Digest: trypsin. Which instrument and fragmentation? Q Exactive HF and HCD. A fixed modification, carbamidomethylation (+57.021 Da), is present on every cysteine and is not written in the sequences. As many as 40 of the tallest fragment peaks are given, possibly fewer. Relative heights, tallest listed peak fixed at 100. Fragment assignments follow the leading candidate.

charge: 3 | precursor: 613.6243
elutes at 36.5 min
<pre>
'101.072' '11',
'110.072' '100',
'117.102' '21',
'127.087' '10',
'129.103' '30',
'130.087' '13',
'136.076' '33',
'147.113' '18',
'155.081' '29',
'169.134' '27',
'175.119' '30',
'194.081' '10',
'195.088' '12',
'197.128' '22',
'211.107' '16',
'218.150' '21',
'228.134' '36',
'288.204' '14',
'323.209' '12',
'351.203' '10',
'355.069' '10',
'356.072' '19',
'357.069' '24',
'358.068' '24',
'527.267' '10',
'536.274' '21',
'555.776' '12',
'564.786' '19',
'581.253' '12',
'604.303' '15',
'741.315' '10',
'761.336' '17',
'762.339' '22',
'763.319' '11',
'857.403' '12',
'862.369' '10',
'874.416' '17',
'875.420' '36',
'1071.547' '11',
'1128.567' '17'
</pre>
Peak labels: 147.113: y1 +K | 218.150: y2 +A | 763.319: y7 | 862.369: y8 +V | 228.134: b2 +VQ | 129.103: y1-H2O | 130.087: y1-NH3 | 741.315: y14-NH3(2+) | 211.107: b2-NH3 | 323.209: b3-H2O | 101.072: imm(Q) | 110.072: imm(H)
Potential peptides: {"VQIQDAGHQVDDAEDAK": "strong, 90%"}
Calculated mass: 1837.8442 Da; Error: +3.7 ppm; Explained intensity: 36%; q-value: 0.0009; Order not shown by the fragments: V1-Q2, I3-Q9, D11-D15